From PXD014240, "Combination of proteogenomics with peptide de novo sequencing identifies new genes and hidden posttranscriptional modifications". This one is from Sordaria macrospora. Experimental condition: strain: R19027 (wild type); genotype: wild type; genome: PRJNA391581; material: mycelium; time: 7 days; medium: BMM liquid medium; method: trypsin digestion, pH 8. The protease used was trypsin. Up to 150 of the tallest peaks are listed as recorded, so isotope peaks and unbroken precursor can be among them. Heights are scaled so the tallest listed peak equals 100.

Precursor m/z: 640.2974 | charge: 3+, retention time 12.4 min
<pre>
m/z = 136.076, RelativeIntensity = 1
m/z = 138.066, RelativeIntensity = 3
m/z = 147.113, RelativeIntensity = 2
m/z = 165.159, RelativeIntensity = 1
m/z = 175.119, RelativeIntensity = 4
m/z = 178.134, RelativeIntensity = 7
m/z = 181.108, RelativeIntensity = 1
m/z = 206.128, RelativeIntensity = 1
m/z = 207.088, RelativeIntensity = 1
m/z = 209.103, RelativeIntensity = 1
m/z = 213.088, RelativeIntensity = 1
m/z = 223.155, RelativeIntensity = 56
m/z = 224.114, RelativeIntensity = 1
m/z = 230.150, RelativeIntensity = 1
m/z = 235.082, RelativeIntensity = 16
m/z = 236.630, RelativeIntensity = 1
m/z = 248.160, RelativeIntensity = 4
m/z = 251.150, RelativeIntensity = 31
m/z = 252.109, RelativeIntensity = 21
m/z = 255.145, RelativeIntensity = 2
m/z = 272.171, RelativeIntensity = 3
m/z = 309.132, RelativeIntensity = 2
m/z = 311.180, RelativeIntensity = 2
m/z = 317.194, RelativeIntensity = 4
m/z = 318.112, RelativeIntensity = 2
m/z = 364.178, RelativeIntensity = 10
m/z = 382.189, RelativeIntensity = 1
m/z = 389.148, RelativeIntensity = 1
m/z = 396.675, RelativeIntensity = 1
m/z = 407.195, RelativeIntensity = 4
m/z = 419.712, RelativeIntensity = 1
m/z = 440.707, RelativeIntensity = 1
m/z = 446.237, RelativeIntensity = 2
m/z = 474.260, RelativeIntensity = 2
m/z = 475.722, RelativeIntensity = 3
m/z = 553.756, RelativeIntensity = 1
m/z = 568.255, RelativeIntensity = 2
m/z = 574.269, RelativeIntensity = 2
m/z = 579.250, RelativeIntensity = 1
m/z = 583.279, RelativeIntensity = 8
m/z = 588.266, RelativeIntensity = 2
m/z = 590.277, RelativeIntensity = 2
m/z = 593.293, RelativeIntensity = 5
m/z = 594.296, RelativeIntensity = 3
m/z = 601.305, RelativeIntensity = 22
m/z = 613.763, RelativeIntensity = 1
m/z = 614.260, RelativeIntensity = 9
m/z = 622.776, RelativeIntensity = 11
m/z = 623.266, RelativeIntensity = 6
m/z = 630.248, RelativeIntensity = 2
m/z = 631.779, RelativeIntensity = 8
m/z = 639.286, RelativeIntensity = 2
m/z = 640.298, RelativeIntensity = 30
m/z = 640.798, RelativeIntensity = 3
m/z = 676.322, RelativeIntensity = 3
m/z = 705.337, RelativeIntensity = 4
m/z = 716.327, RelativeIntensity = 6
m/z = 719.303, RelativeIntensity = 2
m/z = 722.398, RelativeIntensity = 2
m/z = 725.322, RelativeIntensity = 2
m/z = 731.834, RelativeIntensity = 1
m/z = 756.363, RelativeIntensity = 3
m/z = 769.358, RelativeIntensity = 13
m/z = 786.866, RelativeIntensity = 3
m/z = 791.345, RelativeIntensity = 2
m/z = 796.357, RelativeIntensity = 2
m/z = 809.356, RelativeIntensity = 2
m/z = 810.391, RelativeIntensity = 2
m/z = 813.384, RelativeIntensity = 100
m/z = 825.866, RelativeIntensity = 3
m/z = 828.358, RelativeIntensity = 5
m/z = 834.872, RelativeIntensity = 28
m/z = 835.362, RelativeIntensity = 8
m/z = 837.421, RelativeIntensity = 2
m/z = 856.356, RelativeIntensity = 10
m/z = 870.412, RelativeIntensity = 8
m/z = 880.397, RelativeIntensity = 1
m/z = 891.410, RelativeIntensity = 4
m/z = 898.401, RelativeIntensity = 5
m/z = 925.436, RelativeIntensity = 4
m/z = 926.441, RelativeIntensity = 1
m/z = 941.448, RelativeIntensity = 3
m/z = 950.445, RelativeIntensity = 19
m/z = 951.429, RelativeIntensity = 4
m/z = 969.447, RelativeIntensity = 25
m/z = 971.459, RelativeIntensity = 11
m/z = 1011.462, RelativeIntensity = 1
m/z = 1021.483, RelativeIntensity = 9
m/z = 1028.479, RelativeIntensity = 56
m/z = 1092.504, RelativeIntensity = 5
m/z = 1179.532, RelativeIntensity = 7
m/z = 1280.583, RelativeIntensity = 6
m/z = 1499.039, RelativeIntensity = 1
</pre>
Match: HIMGEATSAAHPDGSANPR, 0.99
Modifications: none
Elemental formula: C78H123N27O28S
Theoretical neutral mass: 1917.8752 Da
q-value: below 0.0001
Protein match: DNA ligase (SMACR_00082, A0A8S8ZKB7)
Species: Sordaria macrospora
Observed mass: 1917.870 Da
Fragment matches: 175.119 y1 | 181.108 internal-AH-CO | 209.103 internal-AH | 213.088 internal-PD | 223.155 a2 | 251.150 b2 | 255.145 y2-NH3 | 272.171 y2 | 318.112 internal-MGE | 364.178 b3-H2O | 382.189 b3 | 389.148 internal-MGEA | 407.195 y8^2+ | 440.707 b9-H2O^2+ | 475.722 y9^2+ | 553.756 b11^2+ | 568.255 b5 | 590.277 y12^2+ | 601.305 y6 | 640.298 prec^3+ | 676.322 y14^2+ | 716.327 y7 | 731.834 b15^2+ | 769.358 y16^2+ | 796.357 y8-NH3 | 809.356 b8-H2O | 813.384 y8 | 825.866 y17-H2O^2+ | 834.872 y17^2+ | 870.412 a9 | 880.397 b9-H2O | 891.410 y18^2+ | 898.401 b9 | 941.448 a10 | 950.445 y9 | 951.429 b10-H2O | 969.447 b10 | 1021.483 y10 | 1092.504 y11 | 1179.532 y12 | 1280.583 y13
Probably mixed in: GPRPGEKDGVDYHYVTK, 3+, precursor 639.99. Ions: 147.113 y1 | 248.160 y2 | 311.180 b3 | 594.296 b6 | 722.398 b7 | 837.421 b8 | 925.436 y7